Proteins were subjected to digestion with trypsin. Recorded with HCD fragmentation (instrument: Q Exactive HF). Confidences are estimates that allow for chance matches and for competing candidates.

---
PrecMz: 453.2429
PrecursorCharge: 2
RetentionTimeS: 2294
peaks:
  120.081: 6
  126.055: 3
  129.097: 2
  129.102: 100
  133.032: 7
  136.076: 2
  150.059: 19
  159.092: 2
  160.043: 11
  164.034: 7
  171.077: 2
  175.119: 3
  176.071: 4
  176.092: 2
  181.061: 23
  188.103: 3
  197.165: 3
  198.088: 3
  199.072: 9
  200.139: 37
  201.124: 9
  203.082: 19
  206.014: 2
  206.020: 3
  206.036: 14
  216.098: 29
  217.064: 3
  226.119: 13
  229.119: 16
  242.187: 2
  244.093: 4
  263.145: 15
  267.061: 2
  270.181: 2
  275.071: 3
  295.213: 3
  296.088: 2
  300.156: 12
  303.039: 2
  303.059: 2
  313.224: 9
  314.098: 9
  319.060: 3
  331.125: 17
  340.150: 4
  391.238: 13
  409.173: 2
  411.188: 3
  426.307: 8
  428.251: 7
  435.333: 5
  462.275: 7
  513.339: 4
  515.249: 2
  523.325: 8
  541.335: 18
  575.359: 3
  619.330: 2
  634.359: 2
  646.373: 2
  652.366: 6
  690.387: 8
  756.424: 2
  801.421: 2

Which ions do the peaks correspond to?
216.098 (b2), 150.059 (y1), 331.125 (b3), 263.145 (y2), 391.238 (y3), 300.156 (int(DLA)), 314.098 (b3-NH3), 199.072 (b2-NH3), 313.224 (int(LAK)), 690.387 (y6), 426.307 (int(LAKI)), 428.251 (int(DLAK)), 462.275 (y4), 198.088 (b2-H2O), 575.359 (y5), 188.103 (a2), 801.421 (y7-NH3), 515.249 (b5), 756.424 (b7)

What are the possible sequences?
SQDLAKIM 99%

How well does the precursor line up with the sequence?
From the calculated m/z, 453.2417, an error of +2.7 ppm follows.